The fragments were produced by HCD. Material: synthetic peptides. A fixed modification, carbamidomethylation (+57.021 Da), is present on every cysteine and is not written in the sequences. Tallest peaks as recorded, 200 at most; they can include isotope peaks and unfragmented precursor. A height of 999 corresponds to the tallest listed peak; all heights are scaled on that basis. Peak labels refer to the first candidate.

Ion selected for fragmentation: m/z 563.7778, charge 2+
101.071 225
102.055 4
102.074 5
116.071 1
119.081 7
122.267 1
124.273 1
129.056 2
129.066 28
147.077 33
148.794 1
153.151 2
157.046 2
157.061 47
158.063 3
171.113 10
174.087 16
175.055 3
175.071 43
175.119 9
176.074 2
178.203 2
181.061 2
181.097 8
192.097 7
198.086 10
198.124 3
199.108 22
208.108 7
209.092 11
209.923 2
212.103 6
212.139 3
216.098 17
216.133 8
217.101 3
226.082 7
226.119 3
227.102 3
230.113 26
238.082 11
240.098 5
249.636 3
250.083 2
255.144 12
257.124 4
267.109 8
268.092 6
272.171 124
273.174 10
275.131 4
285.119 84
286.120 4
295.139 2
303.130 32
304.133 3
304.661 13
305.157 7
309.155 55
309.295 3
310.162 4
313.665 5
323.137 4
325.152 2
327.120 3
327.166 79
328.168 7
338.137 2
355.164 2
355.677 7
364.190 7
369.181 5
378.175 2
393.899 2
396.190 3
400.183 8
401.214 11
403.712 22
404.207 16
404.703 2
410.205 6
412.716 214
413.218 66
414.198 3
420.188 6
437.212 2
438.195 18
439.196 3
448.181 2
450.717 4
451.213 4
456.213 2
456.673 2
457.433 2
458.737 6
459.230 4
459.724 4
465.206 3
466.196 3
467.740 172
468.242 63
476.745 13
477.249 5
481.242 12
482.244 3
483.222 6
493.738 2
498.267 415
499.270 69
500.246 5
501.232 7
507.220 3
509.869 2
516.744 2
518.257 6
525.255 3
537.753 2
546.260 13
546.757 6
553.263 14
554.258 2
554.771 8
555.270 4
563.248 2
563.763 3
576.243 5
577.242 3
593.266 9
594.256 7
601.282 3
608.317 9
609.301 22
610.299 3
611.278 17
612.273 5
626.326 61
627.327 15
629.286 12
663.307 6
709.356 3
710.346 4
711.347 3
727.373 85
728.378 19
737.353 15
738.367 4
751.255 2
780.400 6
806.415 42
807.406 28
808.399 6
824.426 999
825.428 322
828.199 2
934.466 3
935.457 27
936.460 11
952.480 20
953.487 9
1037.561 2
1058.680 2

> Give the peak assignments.
101.071 imm(Q), 102.055 imm(E), 102.074 imm(Q) 13C, 147.077 a2, 157.061 b2-H2O, 158.063 b2-H2O 13C, 171.113 int. PT-CO, 175.071 b2, 175.119 y1, 176.074 b2 13C, 181.097 int. PT-H2O, 198.086 int. SQ-H2O, 198.124 int. QP-CO, 199.108 int. PT, 209.092 int. PE-H2O, 212.103 int. TQ-H2O, 216.098 int. SQ, 217.101 int. SQ 13C, 226.119 int. QP, 227.102 int. PE, 230.113 int. TQ, 255.144 y2-NH3, 272.171 y2, 273.174 y2 13C, 285.119 b3-H2O, 286.120 b3-H2O 13C, 303.130 b3, 304.133 b3 13C, 304.661 y5-H2O++, 309.155 int. QPT-H2O, 310.162 int. QPT-H2O 13C, 313.665 y5++, 327.166 int. QPT, 328.168 int. QPT 13C, 355.164 int. QPE, 355.677 y6-NH3++, 364.190 y6++, 400.183 b4, 401.214 y3, 403.712 y7-H2O++, 404.207 y7-NH3++, 412.716 y7++, 413.218 y7++ 13C, 414.198 int. SQPT, 467.740 y8-H2O++, 468.242 y8-H2O++ 13C, 476.745 y8++, 477.249 y8++ 13C, 481.242 y4-NH3, 482.244 y4-NH3 13C, 483.222 b5-H2O, 498.267 y4, 499.270 y4 13C, 501.232 b5, 553.263 int. PTQPE, 554.771 precursor-H2O++, 555.270 precursor-H2O++ 13C, 608.317 y5-H2O, 609.301 y5-NH3, 610.299 y5-NH3 13C, 611.278 b6-H2O, 626.326 y5, 627.327 y5 13C, 629.286 b6, 709.356 y6-H2O, 710.346 y6-NH3, 711.347 y6-NH3 13C, 727.373 y6, 728.378 y6 13C, 806.415 y7-H2O, 807.406 y7-NH3, 824.426 y7, 825.428 y7 13C, 934.466 y8-H2O, 935.457 y8-NH3, 936.460 y8-NH3 13C, 952.480 y8, 953.487 y8 13C

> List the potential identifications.
SSQPTQPEPR, probability 99%

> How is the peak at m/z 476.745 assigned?
The signal at m/z 476.745 is annotated y8++: the last 8 residues (QPTQPEPR), charge 2+.

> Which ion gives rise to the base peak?
That's y7 at m/z 824.426, in other words the last 7 residues (PTQPEPR), charge 1+.

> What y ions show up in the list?
y1, y2, y3, y4, y5, y6, y7 and y8.

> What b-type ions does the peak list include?
b2, b3, b4, b5 and b6.